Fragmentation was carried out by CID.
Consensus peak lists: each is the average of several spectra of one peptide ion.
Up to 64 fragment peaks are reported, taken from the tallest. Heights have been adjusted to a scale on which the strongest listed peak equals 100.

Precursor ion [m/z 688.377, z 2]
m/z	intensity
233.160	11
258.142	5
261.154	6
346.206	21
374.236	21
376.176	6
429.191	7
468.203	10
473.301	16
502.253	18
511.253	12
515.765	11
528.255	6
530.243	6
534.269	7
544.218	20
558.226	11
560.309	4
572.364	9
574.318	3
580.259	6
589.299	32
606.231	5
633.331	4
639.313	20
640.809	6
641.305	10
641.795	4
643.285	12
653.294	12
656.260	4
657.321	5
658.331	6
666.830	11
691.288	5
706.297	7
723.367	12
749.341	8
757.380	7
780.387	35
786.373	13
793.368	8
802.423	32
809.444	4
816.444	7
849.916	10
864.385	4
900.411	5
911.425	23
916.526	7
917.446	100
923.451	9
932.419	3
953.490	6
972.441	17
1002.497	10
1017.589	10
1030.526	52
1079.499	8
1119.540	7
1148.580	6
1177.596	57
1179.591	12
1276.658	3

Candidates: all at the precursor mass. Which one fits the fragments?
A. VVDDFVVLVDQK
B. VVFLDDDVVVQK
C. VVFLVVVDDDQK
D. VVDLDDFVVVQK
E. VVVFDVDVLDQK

Answer: B
The number of matched b and y ions is 4 for A, 13 for B, 7 for C, 8 for D and 5 for E.

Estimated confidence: 0.99
Annotation: 233.160 = int FL-CO | 258.142 = y(2)-NH3 | 261.154 = int FL | 346.206 = b(3) | 374.236 = y(3) | 376.176 = int FLD | 429.191 = int DDVV | 473.301 = y(4) | 515.765 = y(9)++ | 572.364 = y(5) | 574.318 = b(5) | 589.299 = y(10)++ | 802.423 = y(7) | 900.411 = y(8)-NH3 | 917.446 = y(8) | 1002.497 = b(9) | 1030.526 = y(9) | 1177.596 = y(10) | 1276.658 = y(11)